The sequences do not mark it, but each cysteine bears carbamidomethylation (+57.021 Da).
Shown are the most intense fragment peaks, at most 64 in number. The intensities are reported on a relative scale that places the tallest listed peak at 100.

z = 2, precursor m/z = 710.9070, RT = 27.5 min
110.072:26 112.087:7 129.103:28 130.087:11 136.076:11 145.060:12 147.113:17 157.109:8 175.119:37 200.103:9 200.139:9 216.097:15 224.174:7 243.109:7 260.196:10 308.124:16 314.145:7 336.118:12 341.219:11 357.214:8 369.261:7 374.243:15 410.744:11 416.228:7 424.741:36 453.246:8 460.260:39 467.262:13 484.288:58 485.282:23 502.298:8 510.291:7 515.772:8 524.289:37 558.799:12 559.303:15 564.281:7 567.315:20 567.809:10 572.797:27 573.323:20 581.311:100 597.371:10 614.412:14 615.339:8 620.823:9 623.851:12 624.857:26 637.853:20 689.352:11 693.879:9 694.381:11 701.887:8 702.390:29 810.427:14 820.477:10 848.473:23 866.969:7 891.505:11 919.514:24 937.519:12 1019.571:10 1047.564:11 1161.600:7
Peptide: RLVDLNHAQNIK (confident)
Modified residues: none
Elemental formula: C61H105N21O18
Precursor error: +3.4 ppm
Bond coverage: 8 of 11
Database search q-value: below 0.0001
Fragment annotation:
| m/z | ion |
|---|---|
| 110.072 | Imm-H |
| 112.087 | Imm-R-NH3 |
| 129.103 | y1-H2O |
| 130.087 | y1-NH3 |
| 147.113 | y1 |
| 200.103 | internal AQ |
| 243.109 | internal QN |
| 260.196 | y2 |
| 314.145 | internal AQN |
| 357.214 | y3-NH3 |
| 369.261 | b3 |
| 374.243 | y3 |
| 416.228 | b7-NH3(2+) |
| 424.741 | b7(2+) |
| 460.260 | b8(2+) |
| 467.262 | b4-NH3 |
| 484.288 | b4 |
| 502.298 | y4 |
| 515.772 | b9-NH3(2+) |
| 524.289 | b9(2+) |
| 572.797 | b10-NH3(2+) |
| 581.311 | b10(2+) |
| 597.371 | b5 |
| 623.851 | y11-H2O(2+) |
| 637.853 | b11(2+) |
| 694.381 | b6-NH3 |
| 702.390 | precursor-NH3(2+) |
| 820.477 | a7 |
| 848.473 | b7 |
| 919.514 | b8 |
| 937.519 | y8 |
| 1019.571 | a9 |
| 1047.564 | b9 |
| 1161.600 | b10 |

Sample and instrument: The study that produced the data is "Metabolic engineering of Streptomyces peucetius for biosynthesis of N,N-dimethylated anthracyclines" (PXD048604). Sample from Streptomyces peucetius subsp. caesius. The industrial Streptomyces peucetius strain G001 was engineered with aclarubicin and rhodomycin pathway genes and a dnrS deletion to produce N,N-dimethylated anthracyclines. Label-free quantitative proteomics of the engineered strain MAG304, grown in E1 medium and harvested after 2, 3 or 4 days, was used to check whether the P450 DoxA is abundant enough. Peptides were generated by digestion with trypsin. Mass spectrometer Q Exactive HF, fragmentation HCD.